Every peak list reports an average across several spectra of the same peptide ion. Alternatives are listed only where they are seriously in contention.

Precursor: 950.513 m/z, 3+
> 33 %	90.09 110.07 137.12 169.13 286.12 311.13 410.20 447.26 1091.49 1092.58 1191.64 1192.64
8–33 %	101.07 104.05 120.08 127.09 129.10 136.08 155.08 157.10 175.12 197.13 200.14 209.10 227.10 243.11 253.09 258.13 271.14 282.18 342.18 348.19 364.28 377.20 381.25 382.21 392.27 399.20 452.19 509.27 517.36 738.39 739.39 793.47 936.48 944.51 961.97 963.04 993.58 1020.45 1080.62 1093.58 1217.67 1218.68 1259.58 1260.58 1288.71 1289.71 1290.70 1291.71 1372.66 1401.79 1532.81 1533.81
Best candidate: QAQVVMHDQAPALIIAHSTVFEPVR(-h2o)K(-h2o)
Confidence in the match: 60%
Also possible: none of these (40%)
Interpreted peaks: H immonium = 110.07 | b3-NH3 = 311.13 | b4-NH3 = 410.20 | b10-NH3 = 1091.49 | y1 = 129.10 | b5-NH3 = 509.27 | F immonium = 120.08 | y11-NH3 = 1217.67 | b12-NH3 = 1259.58 | a1 = 101.07 | b9-NH3 = 1020.45 | a4 = 399.20 | b12-NH3 isotope = 1260.58 | parent-H2O³⁺ = 944.51 | y3-H2O = 348.19 | y11-NH3 isotope = 1218.68 | b2 = 200.14 | M immonium = 104.05

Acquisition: The sample was prepared from Escherichia coli. Tandem mass spectra were obtained by HCD. Fragment masses are of low resolution, good to about 0.5 m/z.